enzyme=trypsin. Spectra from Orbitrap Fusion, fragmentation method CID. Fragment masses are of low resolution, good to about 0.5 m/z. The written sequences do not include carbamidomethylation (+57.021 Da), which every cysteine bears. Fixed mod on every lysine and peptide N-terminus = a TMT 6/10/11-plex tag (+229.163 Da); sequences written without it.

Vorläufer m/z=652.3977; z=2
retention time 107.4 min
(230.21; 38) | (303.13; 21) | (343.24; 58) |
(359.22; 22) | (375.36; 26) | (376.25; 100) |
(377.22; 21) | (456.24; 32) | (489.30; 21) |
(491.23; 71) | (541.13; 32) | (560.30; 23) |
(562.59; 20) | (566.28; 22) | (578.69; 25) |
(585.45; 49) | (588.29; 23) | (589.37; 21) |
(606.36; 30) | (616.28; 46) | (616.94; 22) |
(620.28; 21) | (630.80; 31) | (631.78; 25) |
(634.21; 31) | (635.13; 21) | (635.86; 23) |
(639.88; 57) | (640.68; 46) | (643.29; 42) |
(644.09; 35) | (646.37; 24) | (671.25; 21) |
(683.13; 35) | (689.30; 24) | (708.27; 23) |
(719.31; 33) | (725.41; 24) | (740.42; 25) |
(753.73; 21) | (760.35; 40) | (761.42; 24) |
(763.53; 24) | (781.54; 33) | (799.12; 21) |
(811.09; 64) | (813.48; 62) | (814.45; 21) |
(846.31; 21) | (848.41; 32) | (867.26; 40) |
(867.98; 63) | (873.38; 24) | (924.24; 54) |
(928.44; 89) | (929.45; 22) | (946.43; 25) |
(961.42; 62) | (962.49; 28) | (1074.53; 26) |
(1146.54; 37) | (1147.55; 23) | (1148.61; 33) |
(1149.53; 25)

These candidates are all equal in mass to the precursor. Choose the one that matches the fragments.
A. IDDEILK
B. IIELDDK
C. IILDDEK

B, sequence IIELDDK.

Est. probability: 99%
Identified fragments: 343.24 (b1); 359.22 (y1-NH3); 376.25 (y1); 377.22 (y1 13C); 456.24 (b2); 491.23 (y2); 585.45 (b3); 588.29 (y3-H2O); 606.36 (y3); 643.29 (precursor-H2O^2); 719.31 (y4); 813.48 (b5); 814.45 (b5 13C); 848.41 (y5); 928.44 (b6); 929.45 (b6 13C); 961.42 (y6); 962.49 (y6 13C)